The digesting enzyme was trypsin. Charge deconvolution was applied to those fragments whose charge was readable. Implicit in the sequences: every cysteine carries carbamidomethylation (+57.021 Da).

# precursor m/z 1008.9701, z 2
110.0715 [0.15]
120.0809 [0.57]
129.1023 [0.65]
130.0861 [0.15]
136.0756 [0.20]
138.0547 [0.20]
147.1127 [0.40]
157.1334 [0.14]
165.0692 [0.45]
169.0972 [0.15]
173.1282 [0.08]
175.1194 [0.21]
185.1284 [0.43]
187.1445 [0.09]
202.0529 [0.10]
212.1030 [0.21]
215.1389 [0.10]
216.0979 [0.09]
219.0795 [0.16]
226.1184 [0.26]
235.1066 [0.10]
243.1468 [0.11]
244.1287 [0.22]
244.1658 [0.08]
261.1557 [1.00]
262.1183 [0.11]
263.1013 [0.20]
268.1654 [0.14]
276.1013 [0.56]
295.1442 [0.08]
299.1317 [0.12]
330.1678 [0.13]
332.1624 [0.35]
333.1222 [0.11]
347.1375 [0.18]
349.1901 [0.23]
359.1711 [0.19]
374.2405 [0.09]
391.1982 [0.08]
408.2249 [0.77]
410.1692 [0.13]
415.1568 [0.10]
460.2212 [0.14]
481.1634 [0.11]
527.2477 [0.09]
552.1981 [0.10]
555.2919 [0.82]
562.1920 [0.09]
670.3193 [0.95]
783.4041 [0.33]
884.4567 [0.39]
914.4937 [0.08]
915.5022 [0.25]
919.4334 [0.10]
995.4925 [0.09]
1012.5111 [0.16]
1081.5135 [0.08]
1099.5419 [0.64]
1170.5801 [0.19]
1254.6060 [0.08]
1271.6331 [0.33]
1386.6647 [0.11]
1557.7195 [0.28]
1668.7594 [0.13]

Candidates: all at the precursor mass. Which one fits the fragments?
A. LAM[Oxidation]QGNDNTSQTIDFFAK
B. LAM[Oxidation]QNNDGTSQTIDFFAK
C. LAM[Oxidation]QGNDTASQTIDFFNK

The peptide is LAM[Oxidation]QGNDTASQTIDFFNK (C).

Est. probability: 99%
What each peak is:
| m/z | ion |
|---|---|
| 120.0809 | imm. F |
| 129.1023 | y1-H2O |
| 130.0861 | y1-NH3 |
| 147.1127 | y1 |
| 157.1334 | a2 |
| 185.1284 | b2 |
| 187.1445 | int. TI-CO |
| 215.1389 | int. TI |
| 216.0979 | int. SQ |
| 219.0795 | int. AM[Oxidation] |
| 235.1066 | int. DF-CO |
| 243.1468 | y2-H2O |
| 244.1287 | y2-NH3 |
| 261.1557 | y2 |
| 262.1183 | int. FN |
| 263.1013 | int. DF |
| 268.1654 | b3-CH4SO |
| 276.1013 | int. M[Oxidation]Q |
| 295.1442 | int. FF |
| 330.1678 | int. TID |
| 332.1624 | b3 |
| 333.1222 | int. M[Oxidation]QG |
| 347.1375 | int. AM[Oxidation]Q |
| 391.1982 | y3-NH3 |
| 408.2249 | y3 |
| 410.1692 | int. DFF |
| 415.1568 | int. QGND |
| 460.2212 | b4 |
| 555.2919 | y4 |
| 670.3193 | y5 |
| 783.4041 | y6 |
| 884.4567 | y7 |
| 995.4925 | y8-NH3 |
| 1012.5111 | y8 |
| 1099.5419 | y9 |
| 1170.5801 | y10 |
| 1254.6060 | y11-NH3 |
| 1271.6331 | y11 |
| 1386.6647 | y12 |
| 1557.7195 | y14 |
| 1668.7594 | y15-NH3 |